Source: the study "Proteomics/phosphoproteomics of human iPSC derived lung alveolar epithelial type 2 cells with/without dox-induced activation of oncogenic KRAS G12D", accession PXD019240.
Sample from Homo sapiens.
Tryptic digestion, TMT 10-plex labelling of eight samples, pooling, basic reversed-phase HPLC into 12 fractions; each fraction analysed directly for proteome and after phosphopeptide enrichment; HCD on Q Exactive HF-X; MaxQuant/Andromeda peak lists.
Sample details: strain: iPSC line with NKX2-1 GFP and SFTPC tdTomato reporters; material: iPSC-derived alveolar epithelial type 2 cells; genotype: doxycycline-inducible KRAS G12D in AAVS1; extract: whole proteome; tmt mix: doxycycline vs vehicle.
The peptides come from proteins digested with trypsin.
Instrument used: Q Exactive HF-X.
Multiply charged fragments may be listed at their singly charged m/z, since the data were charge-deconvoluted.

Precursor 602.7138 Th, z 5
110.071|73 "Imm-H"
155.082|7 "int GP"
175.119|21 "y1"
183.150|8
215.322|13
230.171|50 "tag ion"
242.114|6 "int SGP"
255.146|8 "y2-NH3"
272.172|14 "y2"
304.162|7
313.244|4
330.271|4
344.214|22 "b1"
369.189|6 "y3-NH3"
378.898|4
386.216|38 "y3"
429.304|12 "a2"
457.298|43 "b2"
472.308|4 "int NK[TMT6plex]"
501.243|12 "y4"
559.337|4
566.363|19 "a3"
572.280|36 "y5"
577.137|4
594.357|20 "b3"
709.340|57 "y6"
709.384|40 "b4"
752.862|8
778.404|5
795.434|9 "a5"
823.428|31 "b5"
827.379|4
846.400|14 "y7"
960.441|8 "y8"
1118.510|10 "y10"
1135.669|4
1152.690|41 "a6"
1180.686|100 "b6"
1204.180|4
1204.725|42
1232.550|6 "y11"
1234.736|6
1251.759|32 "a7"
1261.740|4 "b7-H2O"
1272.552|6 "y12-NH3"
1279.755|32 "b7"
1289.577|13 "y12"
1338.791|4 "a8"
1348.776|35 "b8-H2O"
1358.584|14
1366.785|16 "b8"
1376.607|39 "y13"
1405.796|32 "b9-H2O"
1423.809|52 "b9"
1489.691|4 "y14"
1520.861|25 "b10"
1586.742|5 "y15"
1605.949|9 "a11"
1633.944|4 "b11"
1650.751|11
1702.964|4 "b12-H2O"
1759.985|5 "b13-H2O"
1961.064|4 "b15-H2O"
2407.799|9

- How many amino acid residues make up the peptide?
  A total of 24 residues.

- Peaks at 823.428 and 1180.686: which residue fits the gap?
  For a gap of 357.258, the match is lysine (K) with a TMT 6/10/11-plex tag, with residue mass 357.258.

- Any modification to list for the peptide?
  Yes. Modification list: a TMT 6/10/11-plex tag on the N-terminus and a TMT 6/10/11-plex tag on K6.

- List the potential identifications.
  [TMT6plex]-NIHDNK[TMT6plex]VSGPLSGNSANHHADNPR
Estimated confidence: very high
Not ruled out: none found

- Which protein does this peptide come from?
  Nipped-B-like protein (NIPBL, Q6KC79), residues 217 to 240.

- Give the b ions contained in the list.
  b1, b2, b3, b4, b5, b6, b7, b8, b9, b10 and b11.